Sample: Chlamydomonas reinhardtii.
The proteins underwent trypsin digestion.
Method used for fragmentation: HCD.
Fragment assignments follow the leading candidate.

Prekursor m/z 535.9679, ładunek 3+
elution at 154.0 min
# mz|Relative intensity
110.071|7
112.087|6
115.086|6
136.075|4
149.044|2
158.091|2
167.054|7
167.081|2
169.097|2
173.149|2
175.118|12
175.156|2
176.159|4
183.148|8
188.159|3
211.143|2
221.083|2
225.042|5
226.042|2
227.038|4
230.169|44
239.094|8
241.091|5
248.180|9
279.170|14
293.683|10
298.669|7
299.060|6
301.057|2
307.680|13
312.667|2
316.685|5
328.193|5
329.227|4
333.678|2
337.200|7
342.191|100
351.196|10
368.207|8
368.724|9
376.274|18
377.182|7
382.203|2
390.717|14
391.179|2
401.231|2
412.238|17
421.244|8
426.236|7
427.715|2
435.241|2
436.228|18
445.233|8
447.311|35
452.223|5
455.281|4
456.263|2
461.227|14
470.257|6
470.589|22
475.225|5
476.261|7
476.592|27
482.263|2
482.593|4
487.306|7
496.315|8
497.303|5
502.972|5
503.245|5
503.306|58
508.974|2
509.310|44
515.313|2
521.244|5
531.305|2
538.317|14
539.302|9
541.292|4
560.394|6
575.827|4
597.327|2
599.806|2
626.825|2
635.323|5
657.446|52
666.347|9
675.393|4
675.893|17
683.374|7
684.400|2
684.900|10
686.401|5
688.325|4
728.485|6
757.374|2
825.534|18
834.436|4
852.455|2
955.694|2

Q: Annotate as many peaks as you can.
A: imm(R-NH3) = 112.087, cleaved tag = 230.169, b4++ = 279.170, b5++ = 307.680, y4++ = 329.227, b6-H3PO4++ = 342.191, y1 = 376.274, b7-H3PO4++ = 390.717, b6++ = 391.179, b3 = 401.231, b8-H3PO4++ = 426.236, y2 = 447.311, b8++ = 475.225, precursor-H3PO4+++ = 503.306, b10-H3PO4++ = 531.305, y3 = 560.394, b5-NH3 = 597.327, y4 = 657.446, b6-H3PO4 = 683.374, y5 = 728.485, y6 = 825.534

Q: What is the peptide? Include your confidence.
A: (+229.16)-GGGRGS(+79.97)PAPIAK(+229.16)
Confidence: 0.99

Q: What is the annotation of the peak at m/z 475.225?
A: The ion b8++ accounts for m/z 475.225: the first 8 residues (GGGRGSPA), charge 2+.

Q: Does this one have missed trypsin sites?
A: No cut occurred after R4, so the count is 1.

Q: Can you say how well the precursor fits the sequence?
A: The m/z should be 535.9675 in theory, so the error is +0.8 ppm.